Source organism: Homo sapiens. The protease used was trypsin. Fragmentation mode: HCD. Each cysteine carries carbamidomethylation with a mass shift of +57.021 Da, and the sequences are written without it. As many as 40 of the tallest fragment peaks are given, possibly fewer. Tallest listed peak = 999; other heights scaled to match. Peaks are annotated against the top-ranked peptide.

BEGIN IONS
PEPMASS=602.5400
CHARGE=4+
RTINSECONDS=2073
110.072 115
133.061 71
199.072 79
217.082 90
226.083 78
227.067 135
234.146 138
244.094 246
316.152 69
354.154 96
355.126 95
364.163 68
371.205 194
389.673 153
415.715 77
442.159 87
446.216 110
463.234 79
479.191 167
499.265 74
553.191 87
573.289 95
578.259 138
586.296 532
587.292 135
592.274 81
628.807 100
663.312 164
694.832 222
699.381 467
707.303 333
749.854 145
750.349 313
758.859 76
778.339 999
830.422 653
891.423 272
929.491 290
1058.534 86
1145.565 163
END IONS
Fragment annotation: Imm-H (110.072) | internal-SQ[Deamidated]-H2O (199.072) | internal-SQ[Deamidated] (217.082) | y2 (234.146) | internal-QD (244.094) | internal-SQ[Deamidated]V (316.152) | b6 2+ (354.154) | internal-PEH (364.163) | y3 (371.205) | b7 2+ (389.673) | y7 2+ (415.715) | b8 2+ (446.216) | internal-PEHV (463.234) | b4 (479.191) | y4 (499.265) | y10 2+ (573.289) | b5 (578.259) | y5 (586.296) | internal-PEHVE (592.274) | y11-NH3 2+ (628.807) | internal-PEHVEA (663.312) | y12 2+ (694.832) | y6 (699.381) | b6 (707.303) | y13-H2O 2+ (749.854) | y13-NH3 2+ (750.349) | y13 2+ (758.859) | b7 (778.339) | y7 (830.422) | b8 (891.423) | y8 (929.491) | y9 (1058.534) | y10 (1145.565)
Candidate sequences:
1. DPEHVEALQDQSQ[Deamidated]VMLSQHSK: 99%
PTMs: deamidation on Q13; Chemical formula: C100H159N29O38S; Calculated mass: 2406.1122 Da; Share of listed intensity explained: 91%; Bond coverage: 15 of 20; Taxon: Homo sapiens; Neutral mass: 2406.131 Da; Residues whose order the peaks leave open: D1-H4, D10-Q11, S20-K21